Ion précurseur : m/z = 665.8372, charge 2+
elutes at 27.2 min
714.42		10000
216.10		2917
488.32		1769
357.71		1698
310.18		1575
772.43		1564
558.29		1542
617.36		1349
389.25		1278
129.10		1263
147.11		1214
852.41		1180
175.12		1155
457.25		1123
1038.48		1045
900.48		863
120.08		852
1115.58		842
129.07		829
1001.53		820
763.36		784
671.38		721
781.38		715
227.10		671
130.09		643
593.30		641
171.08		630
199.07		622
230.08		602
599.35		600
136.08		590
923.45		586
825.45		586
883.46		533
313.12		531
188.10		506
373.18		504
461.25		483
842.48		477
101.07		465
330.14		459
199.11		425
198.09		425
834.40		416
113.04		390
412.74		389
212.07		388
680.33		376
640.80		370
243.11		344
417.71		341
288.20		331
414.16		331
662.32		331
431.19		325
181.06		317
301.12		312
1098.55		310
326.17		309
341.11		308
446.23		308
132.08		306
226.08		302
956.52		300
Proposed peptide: TNNTQTLTFYK
Estimated probability: 99%
Elemental formula: C59H91N15O20
Calculated monoisotopic mass: 1329.6565 Da
Precursor mass error: +2.5 ppm
Share of listed intensity explained: 38%
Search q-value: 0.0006
Measured neutral mass: 1329.660 Da
Ions assigned: y1 = 147.11 | y2 = 310.18 | y3 = 457.25 | y4 = 558.29 | y5 = 671.38 | y6 = 772.43 | y7 = 900.48 | y8 = 1001.53 | y9 = 1115.58 | b2 = 216.10 | b3 = 330.14 | b4 = 431.19 | y1-H2O = 129.10 | y1-NH3 = 130.09 | y7-NH3 = 883.46 | y9-NH3 = 1098.55 | b2-H2O = 198.09 | b2-NH3 = 199.07 | b3-NH3 = 313.12 | b4-NH3 = 414.16 | a2 = 188.10 | immonium Q = 101.07 | immonium F = 120.08 | immonium Y = 136.08
Probably mixed in: KSETFSTAADNQPEVTIR (3+, m/z 665.33): y1 = 175.12 | y2 = 288.20 | y3 = 389.25 | b4 = 446.23 | y4 = 488.32 | b5 = 593.30 | y5 = 617.36 | b6 = 680.33 | y6 = 714.42 | b7 = 781.38 | y7 = 842.48 | b8 = 852.41 | b9 = 923.45 | y8 = 956.52 | b10 = 1038.48

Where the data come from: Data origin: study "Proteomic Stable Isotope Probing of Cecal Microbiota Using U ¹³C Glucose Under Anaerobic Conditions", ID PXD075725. Conditions of this sample: organism: mouse cecal microbiota; treatment: 100% U-13C glucose labelling; medium: deoxygenated M9 medium with 0.3 g/L sodium thioglycolate; setting: anaerobic incubation. Digested with trypsin. Data were collected with HCD fragmentation on Orbitrap Fusion Lumos.